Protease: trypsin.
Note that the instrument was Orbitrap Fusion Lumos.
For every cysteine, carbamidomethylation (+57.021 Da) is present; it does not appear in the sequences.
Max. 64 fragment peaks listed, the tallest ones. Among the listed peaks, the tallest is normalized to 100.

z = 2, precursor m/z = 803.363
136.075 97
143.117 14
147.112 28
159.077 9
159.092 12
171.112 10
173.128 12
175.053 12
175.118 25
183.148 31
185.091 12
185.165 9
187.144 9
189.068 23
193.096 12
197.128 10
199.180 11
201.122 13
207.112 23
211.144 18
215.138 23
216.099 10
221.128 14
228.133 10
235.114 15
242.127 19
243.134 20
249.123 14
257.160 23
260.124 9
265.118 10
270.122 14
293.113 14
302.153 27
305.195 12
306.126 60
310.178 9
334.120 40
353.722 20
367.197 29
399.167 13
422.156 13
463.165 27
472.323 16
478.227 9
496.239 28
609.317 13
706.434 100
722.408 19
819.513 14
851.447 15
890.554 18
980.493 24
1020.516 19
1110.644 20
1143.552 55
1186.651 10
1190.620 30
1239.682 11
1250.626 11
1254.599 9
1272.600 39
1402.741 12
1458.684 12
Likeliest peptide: M[Oxidation]WEYEELLEGYK - high
Elemental formula: C74H104N14O24S
Monoisotopic mass: 1604.7069 Da
Intensity explained: 43%
Cleavages seen: 11 of 11
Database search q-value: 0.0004
Residues the ladder does not order: none
Ion assignments:
  147.112 y1
  310.178 y2
  367.197 y3
  496.239 y4
  609.317 y5
  722.408 y6
  851.447 y7
  980.493 y8
  1143.552 y9
  1272.600 y10
  1458.684 y11
  334.120 b2
  463.165 b3
  478.227 y4-H2O
  1254.599 y10-H2O
  270.122 b2-CH4SO
  399.167 b3-CH4SO
  306.126 a2
  422.156 int(EYE)
  136.075 imm(Y)
  159.092 imm(W)